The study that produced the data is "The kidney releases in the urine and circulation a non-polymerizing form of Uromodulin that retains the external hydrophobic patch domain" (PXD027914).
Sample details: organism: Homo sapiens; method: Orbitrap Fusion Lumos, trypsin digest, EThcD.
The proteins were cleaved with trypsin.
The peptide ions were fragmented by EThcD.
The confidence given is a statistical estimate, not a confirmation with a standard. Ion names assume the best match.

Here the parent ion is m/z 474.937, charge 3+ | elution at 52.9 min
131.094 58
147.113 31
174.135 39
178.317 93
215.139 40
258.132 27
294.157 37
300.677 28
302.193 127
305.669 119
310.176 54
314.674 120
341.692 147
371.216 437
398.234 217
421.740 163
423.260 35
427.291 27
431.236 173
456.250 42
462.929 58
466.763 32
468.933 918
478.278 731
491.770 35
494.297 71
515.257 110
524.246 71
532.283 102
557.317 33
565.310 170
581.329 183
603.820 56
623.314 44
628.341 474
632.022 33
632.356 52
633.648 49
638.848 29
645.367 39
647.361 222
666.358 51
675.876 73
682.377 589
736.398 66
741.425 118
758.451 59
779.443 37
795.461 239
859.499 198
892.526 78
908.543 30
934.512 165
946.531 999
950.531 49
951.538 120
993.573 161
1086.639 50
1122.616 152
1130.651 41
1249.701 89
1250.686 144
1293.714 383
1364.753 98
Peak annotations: [(147.113, "y1"), (310.176, "y2"), (423.260, "y3"), (494.297, "y4"), (581.329, "y5"), (682.377, "y6"), (341.692, "y6(2+)"), (795.461, "y7"), (398.234, "y7(2+)"), (908.543, "y8"), (131.094, "z1"), (294.157, "z2"), (478.278, "z4"), (565.310, "z5"), (666.358, "z6"), (779.443, "z7"), (892.526, "z8"), (993.573, "z9"), (1122.616, "z10"), (515.257, "b4"), (258.132, "b4(2+)"), (628.341, "b5"), (314.674, "b5(2+)"), (741.425, "b6"), (371.216, "b6(2+)"), (421.740, "b7(2+)"), (557.317, "b10(2+)"), (638.848, "b11(2+)"), (174.135, "c1"), (302.193, "c2"), (431.236, "c3"), (532.283, "c4"), (645.367, "c5"), (758.451, "c6"), (859.499, "c7"), (946.531, "c8"), (1130.651, "c10"), (1293.714, "c11"), (647.361, "c11(2+)"), (305.669, "b5-H2O(2+)"), (456.250, "b8-H2O(2+)"), (491.770, "b9-H2O(2+)"), (468.933, "parent-H2O(3+)")]
Top hit: RQETLLTSAIYK (confidence 0.99)
PTMs: none; Calculated monoisotopic mass: 1421.7878 Da; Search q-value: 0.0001; Order not shown by the fragments: none
Probable co-eluting peptide: LTLVGYER, charge 2, m/z 475.77; its peaks: b2 215.139, b4 427.291, y4 524.246, y5 623.314, y6 736.398